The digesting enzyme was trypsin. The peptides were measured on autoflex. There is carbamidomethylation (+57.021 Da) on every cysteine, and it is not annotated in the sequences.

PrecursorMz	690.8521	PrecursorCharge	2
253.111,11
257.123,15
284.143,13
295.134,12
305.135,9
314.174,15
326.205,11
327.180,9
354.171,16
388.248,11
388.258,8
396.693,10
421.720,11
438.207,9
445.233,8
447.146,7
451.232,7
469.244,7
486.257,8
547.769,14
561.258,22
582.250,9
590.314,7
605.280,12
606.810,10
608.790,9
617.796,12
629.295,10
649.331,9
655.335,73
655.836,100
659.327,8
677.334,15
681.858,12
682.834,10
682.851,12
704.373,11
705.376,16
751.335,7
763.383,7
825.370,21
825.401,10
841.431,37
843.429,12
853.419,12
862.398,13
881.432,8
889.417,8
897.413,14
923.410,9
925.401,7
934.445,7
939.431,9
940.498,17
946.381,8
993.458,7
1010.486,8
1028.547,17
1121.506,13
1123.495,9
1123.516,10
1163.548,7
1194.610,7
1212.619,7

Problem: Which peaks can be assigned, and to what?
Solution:
388.258  y3 +QLK
704.373  y6 +NAM
841.431  y7 +H
940.498  y8 +V
1212.619  y12
606.810  y12^2+
655.335  y13^2+ +P
354.171  b5
677.334  b8 +SVH
993.458  b11 +NAM
1121.506  b12 +Q
561.258  b12^2+
617.796  b13^2+ +L
1194.610  y12-H2O
659.327  b8-H2O
608.790  b13-H2O^2+
681.858  prec-H2O^2+
438.207  int. SVHN
655.836  y13^2+ isotope

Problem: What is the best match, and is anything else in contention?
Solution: APGGASVHNAMQLK, probability 99%